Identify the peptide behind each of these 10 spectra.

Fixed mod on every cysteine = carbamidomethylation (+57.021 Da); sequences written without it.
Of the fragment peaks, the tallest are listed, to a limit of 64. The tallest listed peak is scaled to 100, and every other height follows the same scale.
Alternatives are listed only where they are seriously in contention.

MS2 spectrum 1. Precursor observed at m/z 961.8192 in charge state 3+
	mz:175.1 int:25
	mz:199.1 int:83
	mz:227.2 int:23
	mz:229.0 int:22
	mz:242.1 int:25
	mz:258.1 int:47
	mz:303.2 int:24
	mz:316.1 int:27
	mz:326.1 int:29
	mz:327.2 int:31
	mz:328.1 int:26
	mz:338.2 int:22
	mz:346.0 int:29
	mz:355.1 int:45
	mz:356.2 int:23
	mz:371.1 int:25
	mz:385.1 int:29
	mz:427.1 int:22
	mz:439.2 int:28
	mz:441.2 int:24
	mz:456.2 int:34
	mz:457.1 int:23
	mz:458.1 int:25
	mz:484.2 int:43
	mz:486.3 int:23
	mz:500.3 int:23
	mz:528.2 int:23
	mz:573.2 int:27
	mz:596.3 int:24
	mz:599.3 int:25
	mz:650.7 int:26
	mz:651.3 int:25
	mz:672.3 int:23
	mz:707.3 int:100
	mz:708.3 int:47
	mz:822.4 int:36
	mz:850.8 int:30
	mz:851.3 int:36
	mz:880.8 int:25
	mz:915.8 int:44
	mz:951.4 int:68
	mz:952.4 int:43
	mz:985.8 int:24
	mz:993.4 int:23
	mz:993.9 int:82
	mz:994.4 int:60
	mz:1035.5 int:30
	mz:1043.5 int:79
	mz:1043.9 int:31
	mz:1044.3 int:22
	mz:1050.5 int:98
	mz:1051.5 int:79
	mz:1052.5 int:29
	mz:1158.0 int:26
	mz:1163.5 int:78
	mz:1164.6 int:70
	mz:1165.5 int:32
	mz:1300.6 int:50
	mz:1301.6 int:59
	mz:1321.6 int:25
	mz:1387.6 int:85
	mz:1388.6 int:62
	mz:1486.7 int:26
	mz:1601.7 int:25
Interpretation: LLQESEVVGVEVDVSHLVEDFQEQR (0.99)
Elemental formula: C125H199N33O45
Cleavages seen: 18 of 24
Precursor neutral mass: 2882.436 Da
Order not fixed by the main ion series: S5-V7, G9-V10, F21-E23
Labelled peaks: y1 at 175.1, a2 at 199.1, b2 at 227.2, y2 at 303.2, a3 at 327.2, b3-17 at 338.2, b3 at 355.1, b4 at 484.2, a6 at 672.3, y5 at 707.3, y5+i at 708.3, y6 at 822.4, y14^2 at 851.3, y15^2 at 915.8, y7 at 951.4, y7+i at 952.4, y17^2 at 993.9, y18^2 at 1043.5, y8 at 1050.5, y8+i at 1051.5, y9 at 1163.5, y9+i at 1164.6, y10 at 1300.6, y11 at 1387.6, y11+i at 1388.6, y12 at 1486.7, y13 at 1601.7

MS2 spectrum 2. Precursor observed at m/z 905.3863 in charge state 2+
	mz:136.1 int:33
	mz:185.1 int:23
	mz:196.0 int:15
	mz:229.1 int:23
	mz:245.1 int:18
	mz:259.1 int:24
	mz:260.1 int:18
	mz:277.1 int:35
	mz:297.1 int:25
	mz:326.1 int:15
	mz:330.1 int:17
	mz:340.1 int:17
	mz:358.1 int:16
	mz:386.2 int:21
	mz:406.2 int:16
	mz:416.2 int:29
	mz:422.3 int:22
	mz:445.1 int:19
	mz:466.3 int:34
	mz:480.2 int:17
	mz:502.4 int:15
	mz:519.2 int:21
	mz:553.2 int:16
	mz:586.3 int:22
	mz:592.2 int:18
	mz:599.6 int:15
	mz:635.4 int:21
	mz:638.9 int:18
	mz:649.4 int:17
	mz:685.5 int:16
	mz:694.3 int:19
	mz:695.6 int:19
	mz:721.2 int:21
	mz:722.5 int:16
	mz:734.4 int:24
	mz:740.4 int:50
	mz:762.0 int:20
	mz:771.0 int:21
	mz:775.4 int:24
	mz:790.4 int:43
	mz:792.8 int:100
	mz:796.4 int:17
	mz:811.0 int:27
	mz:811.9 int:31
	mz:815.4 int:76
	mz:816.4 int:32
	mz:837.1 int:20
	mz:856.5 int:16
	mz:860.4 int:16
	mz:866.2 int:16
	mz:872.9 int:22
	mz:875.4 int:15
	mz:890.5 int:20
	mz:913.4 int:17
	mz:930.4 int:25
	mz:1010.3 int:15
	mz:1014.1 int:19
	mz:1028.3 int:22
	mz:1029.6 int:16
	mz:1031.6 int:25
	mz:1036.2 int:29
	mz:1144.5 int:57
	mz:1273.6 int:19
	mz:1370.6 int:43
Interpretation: EM[Oxidation]YPELTDGYEGYAR (0.99)
Elemental formula: C79H112N18O29S
Cleavages seen: 8 of 14
Precursor neutral mass: 1808.758 Da
Order not fixed by the main ion series: E1-M2, G9-E11, G12-R15
Labelled peaks: imm. Y at 136.1, y2-17 at 229.1, b2-18 at 259.1, b2 at 277.1, y4 at 466.3, b4-18 at 519.2, y6-18 at 740.4, y7 at 815.4, y7+i at 816.4, y8-17 at 913.4, y8 at 930.4, y9 at 1031.6, y10 at 1144.5, y11 at 1273.6, y12 at 1370.6

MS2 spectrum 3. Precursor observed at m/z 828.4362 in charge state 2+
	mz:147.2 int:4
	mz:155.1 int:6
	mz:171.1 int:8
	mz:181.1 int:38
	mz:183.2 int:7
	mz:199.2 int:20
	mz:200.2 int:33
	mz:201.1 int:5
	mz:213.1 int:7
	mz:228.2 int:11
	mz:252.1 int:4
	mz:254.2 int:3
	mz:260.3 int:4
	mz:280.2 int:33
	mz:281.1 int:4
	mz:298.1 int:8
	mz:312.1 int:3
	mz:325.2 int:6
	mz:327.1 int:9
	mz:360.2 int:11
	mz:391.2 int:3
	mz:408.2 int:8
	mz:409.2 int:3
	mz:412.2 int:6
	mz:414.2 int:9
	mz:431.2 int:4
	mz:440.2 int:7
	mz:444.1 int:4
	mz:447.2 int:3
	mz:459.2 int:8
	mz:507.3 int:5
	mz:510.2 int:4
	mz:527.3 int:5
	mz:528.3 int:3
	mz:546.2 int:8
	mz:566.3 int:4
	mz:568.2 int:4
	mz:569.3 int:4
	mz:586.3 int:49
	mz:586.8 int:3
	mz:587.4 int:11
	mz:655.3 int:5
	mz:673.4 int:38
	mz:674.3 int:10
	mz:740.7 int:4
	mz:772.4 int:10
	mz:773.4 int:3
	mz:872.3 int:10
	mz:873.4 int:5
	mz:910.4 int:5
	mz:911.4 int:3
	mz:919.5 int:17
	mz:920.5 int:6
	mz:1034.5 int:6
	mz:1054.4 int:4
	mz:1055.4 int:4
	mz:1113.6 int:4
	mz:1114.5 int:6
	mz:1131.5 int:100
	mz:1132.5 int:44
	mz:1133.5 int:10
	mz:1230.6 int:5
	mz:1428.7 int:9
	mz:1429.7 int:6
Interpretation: NLPTVPDFVSPNDLK (0.99)
Elemental formula: C75H118N18O24
Cleavages seen: 11 of 14
Precursor neutral mass: 1654.858 Da
Order not fixed by the main ion series: N1-L2, P11-D13
Labelled peaks: y1 at 147.2, a2 at 200.2, b2 at 228.2, y2 at 260.3, b3 at 325.2, b4-18 at 408.2, b5-18 at 507.3, y10^2 at 566.3, y5-18 at 568.2, y5-17 at 569.3, y5 at 586.3, y6-18 at 655.3, y6 at 673.4, y6+i at 674.3, y7 at 772.4, y7+i at 773.4, y8 at 919.5, y8+i at 920.5, y9 at 1034.5, y10-18 at 1113.6, y10-17 at 1114.5, y10 at 1131.5, y10+i at 1132.5, y11 at 1230.6, y13 at 1428.7, y13+i at 1429.7

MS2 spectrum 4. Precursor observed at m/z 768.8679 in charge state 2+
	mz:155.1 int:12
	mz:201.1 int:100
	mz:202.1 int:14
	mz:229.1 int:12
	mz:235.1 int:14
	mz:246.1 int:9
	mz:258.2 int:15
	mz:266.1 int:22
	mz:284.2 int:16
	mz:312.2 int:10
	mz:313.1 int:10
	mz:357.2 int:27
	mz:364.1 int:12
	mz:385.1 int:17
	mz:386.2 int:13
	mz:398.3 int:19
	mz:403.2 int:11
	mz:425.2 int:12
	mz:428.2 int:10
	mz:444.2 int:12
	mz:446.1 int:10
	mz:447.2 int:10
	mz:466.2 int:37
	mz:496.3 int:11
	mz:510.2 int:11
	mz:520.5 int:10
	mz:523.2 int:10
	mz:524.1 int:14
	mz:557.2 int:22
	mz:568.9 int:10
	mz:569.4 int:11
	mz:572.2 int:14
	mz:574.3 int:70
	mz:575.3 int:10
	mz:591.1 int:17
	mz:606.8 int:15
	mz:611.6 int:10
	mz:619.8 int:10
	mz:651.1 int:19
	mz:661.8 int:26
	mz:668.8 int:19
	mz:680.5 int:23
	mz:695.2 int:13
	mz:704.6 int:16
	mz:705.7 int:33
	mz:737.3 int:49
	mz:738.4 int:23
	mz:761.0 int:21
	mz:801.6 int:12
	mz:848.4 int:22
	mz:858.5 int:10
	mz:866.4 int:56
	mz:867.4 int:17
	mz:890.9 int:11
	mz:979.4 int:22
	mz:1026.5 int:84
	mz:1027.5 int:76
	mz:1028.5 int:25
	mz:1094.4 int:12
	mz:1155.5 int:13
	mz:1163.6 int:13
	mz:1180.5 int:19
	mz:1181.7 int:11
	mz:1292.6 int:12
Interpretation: DIQSNIEYGNQQK (0.99)
Elemental formula: C64H101N19O25
Cleavages seen: 8 of 12
Precursor neutral mass: 1535.721 Da
Order not fixed by the main ion series: D1-I2, G9-N10, Q11-K13
Labelled peaks: a2 at 201.1, b2 at 229.1, b3 at 357.2, y3-18 at 385.1, y3 at 403.2, b4 at 444.2, y5 at 574.3, y5+i at 575.3, y6 at 737.3, y6+i at 738.4, y7 at 866.4, y7+i at 867.4, y8 at 979.4, y10 at 1180.5, y10+i at 1181.7

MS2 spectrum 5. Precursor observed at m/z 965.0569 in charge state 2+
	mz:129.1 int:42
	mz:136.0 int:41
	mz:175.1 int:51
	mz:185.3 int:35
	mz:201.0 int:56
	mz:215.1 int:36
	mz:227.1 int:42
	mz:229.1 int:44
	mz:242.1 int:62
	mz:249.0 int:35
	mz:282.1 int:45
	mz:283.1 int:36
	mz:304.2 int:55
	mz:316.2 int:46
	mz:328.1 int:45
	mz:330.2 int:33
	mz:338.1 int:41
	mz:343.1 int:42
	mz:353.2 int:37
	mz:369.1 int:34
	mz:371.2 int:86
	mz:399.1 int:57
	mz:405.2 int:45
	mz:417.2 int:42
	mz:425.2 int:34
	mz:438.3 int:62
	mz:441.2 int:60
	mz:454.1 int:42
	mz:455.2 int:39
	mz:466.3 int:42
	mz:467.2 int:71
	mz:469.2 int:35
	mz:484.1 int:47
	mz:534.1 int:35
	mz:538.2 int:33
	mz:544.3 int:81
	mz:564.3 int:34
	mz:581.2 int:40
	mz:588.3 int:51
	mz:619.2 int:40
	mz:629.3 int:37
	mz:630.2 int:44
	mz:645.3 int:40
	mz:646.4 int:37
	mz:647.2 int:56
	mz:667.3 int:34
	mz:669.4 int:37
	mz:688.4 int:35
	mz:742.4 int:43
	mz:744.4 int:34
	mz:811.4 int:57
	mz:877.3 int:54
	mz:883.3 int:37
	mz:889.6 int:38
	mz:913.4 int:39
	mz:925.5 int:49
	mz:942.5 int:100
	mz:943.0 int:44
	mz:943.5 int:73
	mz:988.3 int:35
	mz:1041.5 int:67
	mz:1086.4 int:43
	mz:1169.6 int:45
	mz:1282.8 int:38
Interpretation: QLEIYLQVPTTVGQLVK (0.99)
Elemental formula: C89H149N21O26
Cleavages seen: 9 of 16
Precursor neutral mass: 1928.099 Da
Order not fixed by the main ion series: Q1-L2, P9-T10, T11-V12, G13-K17
Labelled peaks: y1-18 at 129.1, imm. Y at 136.0, b2 at 242.1, a3 at 343.1, b3 at 371.2, b4-17 at 467.2, b4 at 484.1, y5 at 544.3, b5 at 647.2, y7 at 744.4, y9 at 942.5, y10 at 1041.5, y11 at 1169.6, y12 at 1282.8

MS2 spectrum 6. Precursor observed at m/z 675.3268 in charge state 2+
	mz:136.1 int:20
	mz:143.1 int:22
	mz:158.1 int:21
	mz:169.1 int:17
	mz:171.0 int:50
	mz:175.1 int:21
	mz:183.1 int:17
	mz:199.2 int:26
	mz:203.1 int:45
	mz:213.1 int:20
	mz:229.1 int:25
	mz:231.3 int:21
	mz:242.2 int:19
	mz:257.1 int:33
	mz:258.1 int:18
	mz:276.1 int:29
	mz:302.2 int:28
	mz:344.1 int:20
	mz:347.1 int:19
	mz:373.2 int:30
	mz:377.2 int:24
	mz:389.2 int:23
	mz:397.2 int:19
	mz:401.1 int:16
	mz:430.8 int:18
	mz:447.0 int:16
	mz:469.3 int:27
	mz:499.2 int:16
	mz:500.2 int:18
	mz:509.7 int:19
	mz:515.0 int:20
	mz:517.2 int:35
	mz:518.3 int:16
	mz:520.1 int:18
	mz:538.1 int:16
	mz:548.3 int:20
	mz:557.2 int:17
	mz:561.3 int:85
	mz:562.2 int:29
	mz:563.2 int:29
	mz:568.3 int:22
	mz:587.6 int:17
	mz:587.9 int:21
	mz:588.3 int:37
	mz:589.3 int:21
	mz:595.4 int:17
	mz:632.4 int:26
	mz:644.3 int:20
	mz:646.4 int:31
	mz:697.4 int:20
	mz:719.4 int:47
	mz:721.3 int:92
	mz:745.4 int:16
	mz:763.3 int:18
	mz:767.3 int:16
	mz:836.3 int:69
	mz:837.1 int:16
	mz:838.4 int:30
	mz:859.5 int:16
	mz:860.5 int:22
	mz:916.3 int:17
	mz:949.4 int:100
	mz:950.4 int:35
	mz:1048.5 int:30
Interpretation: VAMVIDCPSTEK (0.99)
Elemental formula: C56H96N14O20S2
Cleavages seen: 8 of 11
Precursor neutral mass: 1348.639 Da
Order not fixed by the main ion series: V1-A2, P8-S9, E11-K12
Labelled peaks: a2 at 143.1, b2 at 171.0, y2 at 276.1, b3 at 302.2, a4 at 373.2, y3 at 377.2, b4 at 401.1, y5 at 561.3, y5+i at 562.2, y6 at 721.3, y7 at 836.3, y8 at 949.4, y8+i at 950.4, y9 at 1048.5

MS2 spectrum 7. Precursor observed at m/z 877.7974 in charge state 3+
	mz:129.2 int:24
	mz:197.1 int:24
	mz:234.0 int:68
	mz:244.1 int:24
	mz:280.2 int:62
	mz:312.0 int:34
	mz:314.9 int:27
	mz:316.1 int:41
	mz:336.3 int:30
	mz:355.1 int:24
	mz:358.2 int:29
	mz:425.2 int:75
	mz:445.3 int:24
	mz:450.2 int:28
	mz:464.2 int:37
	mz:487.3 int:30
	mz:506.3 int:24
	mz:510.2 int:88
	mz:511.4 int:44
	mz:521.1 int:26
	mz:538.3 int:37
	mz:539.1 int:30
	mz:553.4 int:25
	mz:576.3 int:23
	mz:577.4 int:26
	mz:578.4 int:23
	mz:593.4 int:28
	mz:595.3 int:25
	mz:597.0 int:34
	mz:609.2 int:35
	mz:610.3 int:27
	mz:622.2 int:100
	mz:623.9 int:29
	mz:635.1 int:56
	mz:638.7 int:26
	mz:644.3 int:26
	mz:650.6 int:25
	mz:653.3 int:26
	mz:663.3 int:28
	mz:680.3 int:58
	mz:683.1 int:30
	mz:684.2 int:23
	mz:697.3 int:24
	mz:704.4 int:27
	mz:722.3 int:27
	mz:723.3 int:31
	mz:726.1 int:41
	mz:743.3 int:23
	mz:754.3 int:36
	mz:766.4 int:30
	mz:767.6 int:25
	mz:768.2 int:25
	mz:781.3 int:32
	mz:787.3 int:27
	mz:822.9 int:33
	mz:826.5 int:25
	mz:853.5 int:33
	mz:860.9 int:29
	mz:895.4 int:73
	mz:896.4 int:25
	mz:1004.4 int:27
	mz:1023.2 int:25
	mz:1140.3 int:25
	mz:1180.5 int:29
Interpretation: LSDLPVEVIENLEDAVSQAVYLSK (0.90)
Elemental formula: C117H191N27O41
Cleavages seen: 9 of 23
Precursor neutral mass: 2630.370 Da
Order not fixed by the main ion series: L1-D3, L4-V6, V8-E13, D14-V16, S17-Q18, Y21-L22, S23-K24
Labelled peaks: y2 at 234.0, b3 at 316.1, y4 at 510.2, y5 at 609.2, y6-17 at 663.3, y6 at 680.3, b13^2 at 726.1, b7 at 754.3, y8 at 895.4, y8+i at 896.4, y18^2 at 1004.4, y11 at 1180.5

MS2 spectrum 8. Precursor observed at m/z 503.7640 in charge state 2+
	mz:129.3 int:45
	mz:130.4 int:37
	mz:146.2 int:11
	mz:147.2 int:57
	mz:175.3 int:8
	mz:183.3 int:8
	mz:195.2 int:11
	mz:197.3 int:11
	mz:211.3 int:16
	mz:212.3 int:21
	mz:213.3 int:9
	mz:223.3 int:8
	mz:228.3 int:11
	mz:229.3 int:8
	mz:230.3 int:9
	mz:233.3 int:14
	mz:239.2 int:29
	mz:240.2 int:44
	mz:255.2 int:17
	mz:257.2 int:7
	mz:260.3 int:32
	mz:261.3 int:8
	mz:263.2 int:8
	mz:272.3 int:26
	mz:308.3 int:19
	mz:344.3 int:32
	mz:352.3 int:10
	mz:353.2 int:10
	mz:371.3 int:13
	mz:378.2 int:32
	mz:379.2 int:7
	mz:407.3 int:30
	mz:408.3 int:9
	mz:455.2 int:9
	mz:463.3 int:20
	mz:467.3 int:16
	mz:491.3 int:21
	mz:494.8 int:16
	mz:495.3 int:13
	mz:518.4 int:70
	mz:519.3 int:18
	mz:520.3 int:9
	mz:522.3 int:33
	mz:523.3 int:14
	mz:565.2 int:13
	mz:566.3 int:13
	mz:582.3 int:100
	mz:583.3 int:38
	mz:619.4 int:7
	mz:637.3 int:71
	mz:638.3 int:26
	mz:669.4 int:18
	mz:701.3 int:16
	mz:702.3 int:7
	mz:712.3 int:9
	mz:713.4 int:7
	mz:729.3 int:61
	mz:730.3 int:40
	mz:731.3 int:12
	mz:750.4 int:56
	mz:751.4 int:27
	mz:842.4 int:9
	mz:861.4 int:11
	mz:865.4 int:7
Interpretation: QQIDDFIK (0.99)
Elemental formula: C45H71N11O15
Cleavages seen: 6 of 7
Precursor neutral mass: 1005.513 Da
Order not fixed by the main ion series: none
Labelled peaks: y1 at 147.2, b2-18 at 239.2, b2 at 257.2, y2 at 260.3, b3-18 at 352.3, b3-17 at 353.2, y3 at 407.3, y3+i at 408.3, b4-18 at 467.3, parent-18^2 at 494.8, y4 at 522.3, y4+i at 523.3, b5-18 at 582.3, b5-18+i at 583.3, y5-18 at 619.4, y5 at 637.3, y5+i at 638.3, b6-18 at 729.3, y6 at 750.4, y6+i at 751.4, b7-18 at 842.4, y7-17 at 861.4

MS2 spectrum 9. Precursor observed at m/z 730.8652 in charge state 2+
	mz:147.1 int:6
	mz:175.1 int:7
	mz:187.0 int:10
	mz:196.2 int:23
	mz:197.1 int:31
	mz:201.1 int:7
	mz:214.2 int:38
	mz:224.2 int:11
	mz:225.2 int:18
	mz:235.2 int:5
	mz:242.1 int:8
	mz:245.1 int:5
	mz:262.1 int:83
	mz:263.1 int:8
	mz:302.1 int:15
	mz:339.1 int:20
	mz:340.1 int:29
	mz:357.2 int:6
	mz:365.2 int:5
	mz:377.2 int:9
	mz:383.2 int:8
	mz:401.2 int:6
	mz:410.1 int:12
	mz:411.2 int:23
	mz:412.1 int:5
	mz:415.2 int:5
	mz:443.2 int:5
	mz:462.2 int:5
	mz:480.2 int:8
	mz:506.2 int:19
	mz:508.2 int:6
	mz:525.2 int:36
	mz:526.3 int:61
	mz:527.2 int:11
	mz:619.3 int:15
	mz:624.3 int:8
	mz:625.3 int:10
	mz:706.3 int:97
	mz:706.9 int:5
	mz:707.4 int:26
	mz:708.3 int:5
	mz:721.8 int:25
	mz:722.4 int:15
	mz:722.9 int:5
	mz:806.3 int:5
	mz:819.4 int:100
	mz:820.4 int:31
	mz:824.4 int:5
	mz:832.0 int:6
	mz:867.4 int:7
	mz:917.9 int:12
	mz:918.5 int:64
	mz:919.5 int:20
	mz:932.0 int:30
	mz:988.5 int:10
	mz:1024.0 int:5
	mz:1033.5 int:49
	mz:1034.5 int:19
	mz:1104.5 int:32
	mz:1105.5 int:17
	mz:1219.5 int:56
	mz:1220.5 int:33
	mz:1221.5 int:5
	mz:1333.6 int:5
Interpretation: QLDADVISIEDSR (0.99)
Elemental formula: C60H101N17O25
Cleavages seen: 11 of 12
Precursor neutral mass: 1459.716 Da
Order not fixed by the main ion series: Q1-L2
Labelled peaks: y1 at 175.1, a2 at 214.2, b2-18 at 224.2, b2-17 at 225.2, b2 at 242.1, y2-17 at 245.1, y2 at 262.1, b3-18 at 339.1, b3-17 at 340.1, b3 at 357.2, y3 at 377.2, y7-18^2 at 401.2, b4-18 at 410.1, b4-17 at 411.2, b4-17+i at 412.1, y4 at 506.2, y9-18^2 at 508.2, b5-18 at 525.2, b5-17 at 526.3, b5-17+i at 527.2, y5 at 619.3, b6-18 at 624.3, b6-17 at 625.3, y6 at 706.3, parent-18^2 at 721.8, y7 at 819.4, y7+i at 820.4, b8-18 at 824.4, y8 at 918.5, y8+i at 919.5, y9 at 1033.5, y9+i at 1034.5, y10 at 1104.5, y10+i at 1105.5, y11 at 1219.5, y11+i at 1220.5

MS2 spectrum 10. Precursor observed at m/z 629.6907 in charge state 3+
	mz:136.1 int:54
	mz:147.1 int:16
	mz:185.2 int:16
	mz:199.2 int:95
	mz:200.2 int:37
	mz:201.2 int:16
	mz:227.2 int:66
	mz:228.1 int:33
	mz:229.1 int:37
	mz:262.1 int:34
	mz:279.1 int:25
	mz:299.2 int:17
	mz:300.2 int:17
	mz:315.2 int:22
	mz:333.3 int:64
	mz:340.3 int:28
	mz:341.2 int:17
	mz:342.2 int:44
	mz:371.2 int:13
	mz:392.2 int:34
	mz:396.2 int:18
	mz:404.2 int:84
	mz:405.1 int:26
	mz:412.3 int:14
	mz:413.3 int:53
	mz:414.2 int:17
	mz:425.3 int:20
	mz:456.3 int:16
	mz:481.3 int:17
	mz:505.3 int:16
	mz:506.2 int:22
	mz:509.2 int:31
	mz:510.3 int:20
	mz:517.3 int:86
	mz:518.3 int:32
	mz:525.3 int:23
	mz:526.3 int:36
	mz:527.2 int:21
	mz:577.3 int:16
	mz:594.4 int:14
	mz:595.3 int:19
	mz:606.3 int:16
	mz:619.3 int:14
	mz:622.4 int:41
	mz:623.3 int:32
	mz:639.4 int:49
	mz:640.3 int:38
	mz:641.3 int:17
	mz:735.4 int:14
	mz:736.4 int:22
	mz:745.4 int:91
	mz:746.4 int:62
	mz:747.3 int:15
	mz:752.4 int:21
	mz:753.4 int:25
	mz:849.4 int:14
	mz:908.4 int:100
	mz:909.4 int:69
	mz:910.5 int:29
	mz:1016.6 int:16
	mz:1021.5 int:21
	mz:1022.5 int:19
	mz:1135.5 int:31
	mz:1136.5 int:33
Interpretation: IILANNLNIYDILAADK (0.99)
Elemental formula: C86H143N21O26
Cleavages seen: 13 of 16
Precursor neutral mass: 1886.050 Da
Order not fixed by the main ion series: A4-N5, D11-I12
Labelled peaks: imm. Y at 136.1, y1 at 147.1, a2 at 199.2, b2 at 227.2, y2 at 262.1, y3-18 at 315.2, y3 at 333.3, b3 at 340.3, y4 at 404.2, y4+i at 405.1, b9-18^2 at 481.3, y5 at 517.3, y5+i at 518.3, b5 at 525.3, b6-17 at 622.4, b6 at 639.4, b7-17 at 735.4, y7 at 745.4, b7 at 752.4, b8-17 at 849.4, y8 at 908.4, y8+i at 909.4, y9 at 1021.5, y10 at 1135.5

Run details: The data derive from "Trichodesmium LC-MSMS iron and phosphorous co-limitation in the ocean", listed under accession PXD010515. In terms of species, the sample is from Trichodesmium erythraeum IMS101. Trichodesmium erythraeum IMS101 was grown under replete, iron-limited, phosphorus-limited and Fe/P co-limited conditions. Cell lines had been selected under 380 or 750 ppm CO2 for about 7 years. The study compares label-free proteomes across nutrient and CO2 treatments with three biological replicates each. Proteins were proteolysed with trypsin. For these measurements the instrument was Orbitrap Fusion. The fragment scans are low resolution (about ±0.5 m/z).